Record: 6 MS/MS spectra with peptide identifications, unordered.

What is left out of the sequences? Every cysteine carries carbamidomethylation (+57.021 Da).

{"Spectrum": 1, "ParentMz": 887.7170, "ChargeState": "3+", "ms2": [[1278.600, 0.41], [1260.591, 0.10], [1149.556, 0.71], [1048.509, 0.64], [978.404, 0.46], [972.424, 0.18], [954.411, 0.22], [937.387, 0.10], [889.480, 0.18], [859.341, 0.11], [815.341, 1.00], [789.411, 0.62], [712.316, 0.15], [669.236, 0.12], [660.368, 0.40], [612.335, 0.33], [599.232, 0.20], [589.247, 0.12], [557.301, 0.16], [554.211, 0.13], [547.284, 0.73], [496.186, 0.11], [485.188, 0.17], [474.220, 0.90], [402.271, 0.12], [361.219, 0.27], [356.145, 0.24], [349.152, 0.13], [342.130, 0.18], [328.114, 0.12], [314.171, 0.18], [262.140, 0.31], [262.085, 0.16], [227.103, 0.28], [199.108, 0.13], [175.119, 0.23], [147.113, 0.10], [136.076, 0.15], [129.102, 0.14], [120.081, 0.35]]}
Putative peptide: EENKDQDLPEEENIYPEDPDDK (90%)
Mods: none | Elemental formula: C111H165N27O49 | Order not shown by the fragments: E1-D7, P9-I14, P16-E17, P19-D20
Fragment ions: 129.102 y1-H2O+, 136.076 imm(Y), 147.113 y1+, 262.140 y2+, 328.114 int(DPD), 342.130 int(PED), 356.145 int(PEE), 474.220 y4+, 485.188 int(PEEE), 554.211 int(PEDPD), 589.247 y5+, 599.232 b5-NH3+, 669.236 int(PEDPDD), 712.316 int(PEEENI), 815.341 y7+, 859.341 b7+, 954.411 b8-H2O+, 972.424 b8+, 978.404 y8+

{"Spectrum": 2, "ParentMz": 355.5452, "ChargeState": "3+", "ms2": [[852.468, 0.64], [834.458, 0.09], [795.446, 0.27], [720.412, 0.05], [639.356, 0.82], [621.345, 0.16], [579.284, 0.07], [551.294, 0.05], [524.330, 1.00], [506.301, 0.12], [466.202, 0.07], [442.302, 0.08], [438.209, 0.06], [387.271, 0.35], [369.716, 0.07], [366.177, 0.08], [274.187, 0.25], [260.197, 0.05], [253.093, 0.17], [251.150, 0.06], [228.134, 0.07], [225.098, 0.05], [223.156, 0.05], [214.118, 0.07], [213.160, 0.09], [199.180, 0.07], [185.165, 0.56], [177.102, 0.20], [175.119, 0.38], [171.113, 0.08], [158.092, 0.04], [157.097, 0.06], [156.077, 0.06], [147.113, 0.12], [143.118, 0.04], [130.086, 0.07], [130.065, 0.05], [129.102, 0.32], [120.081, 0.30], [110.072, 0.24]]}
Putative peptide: VLGGVDHIVR (99%)
Mods: none | Elemental formula: C47H81N15O13 | Order not shown by the fragments: V1-L2
Fragment ions: 110.072 imm(H), 129.102 int(GV-CO), 143.118 int(LG-CO), 157.097 int(GV), 158.092 y1-NH3+, 171.113 int(LG), 175.119 y1+, 185.165 a2+, 213.160 b2+, 214.118 int(GGV), 223.156 int(HI-CO), 225.098 int(DH-CO), 228.134 int(LGG), 251.150 int(HI), 253.093 int(DH), 274.187 y2+, 366.177 int(DHI), 369.716 y6++, 387.271 y3+, 524.330 y4+, 621.345 y5-H2O+, 639.356 y5+, 720.412 y6-H2O+, 795.446 y7+, 834.458 y8-H2O+, 852.468 y8+

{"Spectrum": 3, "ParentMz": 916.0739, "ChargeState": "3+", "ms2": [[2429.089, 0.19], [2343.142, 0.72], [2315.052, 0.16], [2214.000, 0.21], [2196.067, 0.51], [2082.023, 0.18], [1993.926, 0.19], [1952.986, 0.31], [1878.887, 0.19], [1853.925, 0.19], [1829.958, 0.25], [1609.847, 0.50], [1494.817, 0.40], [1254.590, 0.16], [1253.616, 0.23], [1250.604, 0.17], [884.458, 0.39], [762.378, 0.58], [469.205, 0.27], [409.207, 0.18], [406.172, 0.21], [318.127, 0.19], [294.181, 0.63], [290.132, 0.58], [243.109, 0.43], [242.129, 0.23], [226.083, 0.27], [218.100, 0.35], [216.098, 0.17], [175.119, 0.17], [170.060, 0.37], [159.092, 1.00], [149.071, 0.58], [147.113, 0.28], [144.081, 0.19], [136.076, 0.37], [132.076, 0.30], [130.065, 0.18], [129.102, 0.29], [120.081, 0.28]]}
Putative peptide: WMNTGYDDDELRPYVEPQQDFK (90%)
Mods: none | Elemental formula: C122H172N30O41S | Order not shown by the fragments: W1-M2, G5-Y6, D8-R12, P13-E16, P17-Q19
Fragment ions: 120.081 imm(F), 129.102 y1-H2O+, 136.076 imm(Y), 147.113 y1+, 159.092 imm(W), 290.132 a2+, 294.181 y2+, 318.127 b2+, 409.207 y3+, 469.205 int(PQQD), 762.378 y6+, 1250.604 y10+, 1878.887 y15+, 1993.926 y16+, 2214.000 y18+, 2315.052 y19+, 2429.089 y20+

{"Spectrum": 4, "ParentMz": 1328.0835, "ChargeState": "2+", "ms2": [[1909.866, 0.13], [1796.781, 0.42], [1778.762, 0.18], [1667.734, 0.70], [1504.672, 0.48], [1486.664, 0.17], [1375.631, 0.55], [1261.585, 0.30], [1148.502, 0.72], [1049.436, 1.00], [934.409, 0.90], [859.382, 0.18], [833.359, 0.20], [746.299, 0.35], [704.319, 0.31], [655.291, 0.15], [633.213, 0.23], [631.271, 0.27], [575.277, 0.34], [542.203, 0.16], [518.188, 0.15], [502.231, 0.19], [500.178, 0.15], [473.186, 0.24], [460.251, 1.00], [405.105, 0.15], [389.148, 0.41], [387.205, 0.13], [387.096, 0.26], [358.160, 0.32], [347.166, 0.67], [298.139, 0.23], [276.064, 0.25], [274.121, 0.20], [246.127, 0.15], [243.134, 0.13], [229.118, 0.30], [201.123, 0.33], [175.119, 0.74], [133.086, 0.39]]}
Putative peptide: DLEDCLLEYENLVDTEEDIGDR (99%)
Mods: only the fixed ones | Elemental formula: C110H171N27O47S | Order not shown by the fragments: D1-L2, G20-D21
Fragment ions: 175.119 y1+, 201.123 a2+, 229.118 b2+, 243.134 int(LE), 246.127 int(CL-CO), 274.121 int(CL), 276.064 int(DC), 347.166 y3+, 358.160 b3+, 387.096 int(EDC-H2O), 387.205 int(CLL), 389.148 int(DCL), 405.105 int(EDC), 460.251 y4+, 473.186 b4+, 502.231 int(DCLL), 518.188 int(LEDC), 575.277 y5+, 633.213 b5+, 704.319 y6+, 746.299 b6+, 833.359 y7+, 859.382 b7+, 934.409 y8+, 1049.436 y9+, 1148.502 y10+, 1261.585 y11+, 1375.631 y12+, 1486.664 y13-H2O+, 1504.672 y13+, 1667.734 y14+, 1778.762 y15-H2O+, 1796.781 y15+, 1909.866 y16+

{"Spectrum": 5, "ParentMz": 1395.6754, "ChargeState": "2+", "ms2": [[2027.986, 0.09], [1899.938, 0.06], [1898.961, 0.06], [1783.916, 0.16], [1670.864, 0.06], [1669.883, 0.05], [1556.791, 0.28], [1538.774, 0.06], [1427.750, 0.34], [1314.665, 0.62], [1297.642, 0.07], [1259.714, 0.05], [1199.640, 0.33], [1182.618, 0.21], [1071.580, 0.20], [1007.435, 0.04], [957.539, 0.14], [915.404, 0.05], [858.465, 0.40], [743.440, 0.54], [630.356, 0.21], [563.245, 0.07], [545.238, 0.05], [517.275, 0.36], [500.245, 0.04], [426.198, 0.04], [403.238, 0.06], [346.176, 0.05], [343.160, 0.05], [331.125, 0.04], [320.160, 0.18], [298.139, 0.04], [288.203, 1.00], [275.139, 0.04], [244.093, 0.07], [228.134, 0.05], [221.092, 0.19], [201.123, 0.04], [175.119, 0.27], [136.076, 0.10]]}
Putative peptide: YGVAGDSLEDNLEIDQNVDLINDLR (99%)
Mods: none | Elemental formula: C118H188N32O46 | Order not shown by the fragments: Y1-G2, A4-D6, S7-L8, N22-D23
Fragment ions: 136.076 imm(Y), 175.119 y1+, 201.123 int(SL), 221.092 b2+, 228.134 int(NL), 244.093 int(DQ), 288.203 y2+, 320.160 b3+, 331.125 int(AGDS), 343.160 int(DNL), 500.245 y4-NH3+, 517.275 y4+, 545.238 b6-H2O+, 563.245 b6+, 630.356 y5+, 743.440 y6+, 858.465 y7+, 957.539 y8+, 1007.435 b10+, 1071.580 y9+, 1182.618 y10-NH3+, 1199.640 y10+, 1297.642 y11-NH3+, 1314.665 y11+, 1427.750 y12+, 1538.774 y13-H2O+, 1556.791 y13+, 1669.883 y14+, 1783.916 y15+, 1898.961 y16+, 2027.986 y17+

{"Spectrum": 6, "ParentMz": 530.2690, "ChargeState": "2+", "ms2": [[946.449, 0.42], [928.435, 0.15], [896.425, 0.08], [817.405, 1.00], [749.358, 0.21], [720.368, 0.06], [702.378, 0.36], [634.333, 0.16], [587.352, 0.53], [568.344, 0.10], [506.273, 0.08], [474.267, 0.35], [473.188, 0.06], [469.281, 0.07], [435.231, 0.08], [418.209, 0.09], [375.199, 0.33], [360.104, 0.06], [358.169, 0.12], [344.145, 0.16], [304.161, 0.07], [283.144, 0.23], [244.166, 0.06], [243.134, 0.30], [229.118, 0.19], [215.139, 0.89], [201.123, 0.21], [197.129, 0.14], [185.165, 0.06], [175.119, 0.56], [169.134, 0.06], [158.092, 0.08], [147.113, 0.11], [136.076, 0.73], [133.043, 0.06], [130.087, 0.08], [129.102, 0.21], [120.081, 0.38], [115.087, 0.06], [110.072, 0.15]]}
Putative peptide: LEDDLVAER (99%)
Mods: none | Elemental formula: C44H74N12O18 | Order not shown by the fragments: none
Fragment ions: 158.092 y1-NH3+, 175.119 y1+, 201.123 int(DL-CO), 215.139 a2+, 229.118 int(DL), 243.134 b2+, 304.161 y2+, 344.145 int(DDL), 358.169 y3-NH3+, 360.104 int(EDD), 375.199 y3+, 473.188 b4+, 474.267 y4+, 587.352 y5+, 702.378 y6+, 817.405 y7+, 928.435 y8-H2O+, 946.449 y8+

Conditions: Organisms in this study: Spodoptera frugiperda and Trichoplusia ni. Proteins were subjected to digestion with trypsin. Peaks come from MaxQuant's processed lists, in which most multiply charged fragments are given as 1+.